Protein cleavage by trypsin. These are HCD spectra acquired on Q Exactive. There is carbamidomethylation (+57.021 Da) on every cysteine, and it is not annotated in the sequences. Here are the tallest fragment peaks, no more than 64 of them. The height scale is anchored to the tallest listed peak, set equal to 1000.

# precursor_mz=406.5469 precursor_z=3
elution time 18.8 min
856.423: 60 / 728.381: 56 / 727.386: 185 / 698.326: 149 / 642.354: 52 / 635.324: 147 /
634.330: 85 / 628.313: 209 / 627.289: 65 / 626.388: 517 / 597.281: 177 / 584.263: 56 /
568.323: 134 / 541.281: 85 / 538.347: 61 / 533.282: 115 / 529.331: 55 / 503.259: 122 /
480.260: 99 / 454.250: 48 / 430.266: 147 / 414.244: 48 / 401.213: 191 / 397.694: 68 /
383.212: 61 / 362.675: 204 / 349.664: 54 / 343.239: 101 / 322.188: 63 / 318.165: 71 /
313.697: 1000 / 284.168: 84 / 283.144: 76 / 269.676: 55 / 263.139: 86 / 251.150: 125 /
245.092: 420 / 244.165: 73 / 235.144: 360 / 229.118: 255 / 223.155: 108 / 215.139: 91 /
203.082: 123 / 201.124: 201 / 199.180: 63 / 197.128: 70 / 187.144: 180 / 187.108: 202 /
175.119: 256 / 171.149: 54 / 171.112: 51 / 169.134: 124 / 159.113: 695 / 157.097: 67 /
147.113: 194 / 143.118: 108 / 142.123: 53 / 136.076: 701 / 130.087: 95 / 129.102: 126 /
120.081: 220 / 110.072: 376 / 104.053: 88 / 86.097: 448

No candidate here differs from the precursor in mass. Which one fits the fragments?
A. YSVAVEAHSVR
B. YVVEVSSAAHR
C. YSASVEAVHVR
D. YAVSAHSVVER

The answer is B, YVVEVSSAAHR.

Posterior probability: 0.99
Annotation: 110.07 = immonium H, 136.08 = immonium Y, 175.12 = y1, 235.14 = a2, 263.14 = b2, 383.21 = y3, 454.25 = y4, 541.28 = y5, 628.31 = y6, 727.39 = y7, 856.42 = y8
Likely also present: HLAMMPHPER, 3+, precursor 406.87. Ions: 251.15 = b2, 322.19 = b3, 401.21 = y3, 584.26 = b5, 635.32 = y5